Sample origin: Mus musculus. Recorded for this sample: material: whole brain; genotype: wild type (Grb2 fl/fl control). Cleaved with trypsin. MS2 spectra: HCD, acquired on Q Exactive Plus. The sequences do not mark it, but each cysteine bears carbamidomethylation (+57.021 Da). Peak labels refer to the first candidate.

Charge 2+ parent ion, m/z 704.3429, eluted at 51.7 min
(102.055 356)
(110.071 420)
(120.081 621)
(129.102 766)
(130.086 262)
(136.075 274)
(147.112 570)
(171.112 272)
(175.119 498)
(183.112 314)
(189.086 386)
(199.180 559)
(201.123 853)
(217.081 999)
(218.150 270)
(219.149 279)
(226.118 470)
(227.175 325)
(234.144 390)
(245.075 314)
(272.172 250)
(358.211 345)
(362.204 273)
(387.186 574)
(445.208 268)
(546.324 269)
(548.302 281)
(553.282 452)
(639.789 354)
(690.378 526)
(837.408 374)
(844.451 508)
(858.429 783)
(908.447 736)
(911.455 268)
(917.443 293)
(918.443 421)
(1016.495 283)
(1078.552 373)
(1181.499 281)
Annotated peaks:
m/z 175.12: y1+
m/z 1181.50: y10+
m/z 227.18: b2+
m/z 358.21: y3-NH3+
m/z 199.18: a2+
m/z 102.06: E immonium
Suggested sequence: LLESEAM[+15.9949]NESLR (0.60)
Observed mass: 1406.671 Da
Probable co-eluting peptide: SEIGIAM[+15.9949]GSGTAVAK, 2+, precursor 704.36. Ions: y1+ 147.11, b2+ 217.08, y2+ 218.15, b4+ 387.19, y6+ 546.32, y8+ 690.38, y9+ 837.41, y10+ 908.45, y12+ 1078.55